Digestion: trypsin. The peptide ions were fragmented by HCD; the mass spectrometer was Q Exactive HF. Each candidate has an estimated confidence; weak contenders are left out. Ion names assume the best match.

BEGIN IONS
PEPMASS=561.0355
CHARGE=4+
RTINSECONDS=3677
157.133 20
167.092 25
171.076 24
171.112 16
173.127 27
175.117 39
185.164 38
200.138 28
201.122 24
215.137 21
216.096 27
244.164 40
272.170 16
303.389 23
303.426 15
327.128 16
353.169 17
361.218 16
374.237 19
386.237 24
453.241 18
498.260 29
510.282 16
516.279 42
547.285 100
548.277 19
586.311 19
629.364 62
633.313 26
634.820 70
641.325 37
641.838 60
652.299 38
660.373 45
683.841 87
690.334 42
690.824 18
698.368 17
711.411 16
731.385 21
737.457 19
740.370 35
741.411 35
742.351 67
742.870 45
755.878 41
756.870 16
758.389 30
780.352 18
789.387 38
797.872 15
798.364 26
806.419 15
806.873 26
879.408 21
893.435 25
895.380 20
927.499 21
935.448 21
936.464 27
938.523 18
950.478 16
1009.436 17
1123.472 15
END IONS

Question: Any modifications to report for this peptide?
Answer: No, none to report.

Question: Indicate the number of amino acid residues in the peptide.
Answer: Residues: 19.

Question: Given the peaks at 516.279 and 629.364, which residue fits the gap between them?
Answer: Gap: 113.085 | Match: leucine or isoleucine (L/I) | Residue mass: 113.084

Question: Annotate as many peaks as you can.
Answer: {"y3+": 374.24, "y5+": 586.31, "y7++": 453.24, "y10++": 634.82, "y12++": 742.35, "y13++": 806.87, "b2+": 200.14, "b5+": 516.28, "b6+": 629.36, "b7+": 758.39, "b13+++": 498.26, "y6-H2O+": 731.39, "y11-NH3++": 690.33, "y13-H2O++": 797.87, "y13-NH3++": 798.36, "internal PDN": 327.13}

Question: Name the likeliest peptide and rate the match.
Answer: KAQTSLESQFTDRYPDNLK
How sure: almost certain, 99%

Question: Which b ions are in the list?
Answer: b2, b5, b6, b7 and b13.

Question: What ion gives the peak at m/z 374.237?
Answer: m/z 374.237 = y3+; the last 3 residues (NLK), charge 1+.